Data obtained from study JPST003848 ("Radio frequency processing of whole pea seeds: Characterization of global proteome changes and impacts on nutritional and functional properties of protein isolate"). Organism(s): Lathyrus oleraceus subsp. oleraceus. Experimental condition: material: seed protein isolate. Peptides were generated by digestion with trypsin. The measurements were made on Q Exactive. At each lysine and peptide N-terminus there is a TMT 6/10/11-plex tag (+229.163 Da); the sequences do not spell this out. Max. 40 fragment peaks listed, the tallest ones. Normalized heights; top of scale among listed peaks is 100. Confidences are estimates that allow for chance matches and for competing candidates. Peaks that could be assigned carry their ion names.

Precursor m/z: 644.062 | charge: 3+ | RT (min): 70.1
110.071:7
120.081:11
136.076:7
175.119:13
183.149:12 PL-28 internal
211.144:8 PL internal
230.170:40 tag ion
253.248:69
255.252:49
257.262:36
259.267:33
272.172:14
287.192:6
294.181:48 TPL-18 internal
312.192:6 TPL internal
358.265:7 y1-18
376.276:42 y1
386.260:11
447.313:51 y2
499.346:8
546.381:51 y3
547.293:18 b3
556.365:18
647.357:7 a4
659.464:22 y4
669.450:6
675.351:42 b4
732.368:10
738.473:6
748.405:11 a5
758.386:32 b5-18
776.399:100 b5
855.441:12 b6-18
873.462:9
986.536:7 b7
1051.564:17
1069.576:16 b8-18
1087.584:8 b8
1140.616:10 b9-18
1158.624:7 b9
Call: TSEQTPLTALIVAK (99%)
PTMs: only the fixed ones | Molecular formula: C81[13C]8H154N18[15N]2O26 | Bond coverage: 10 of 13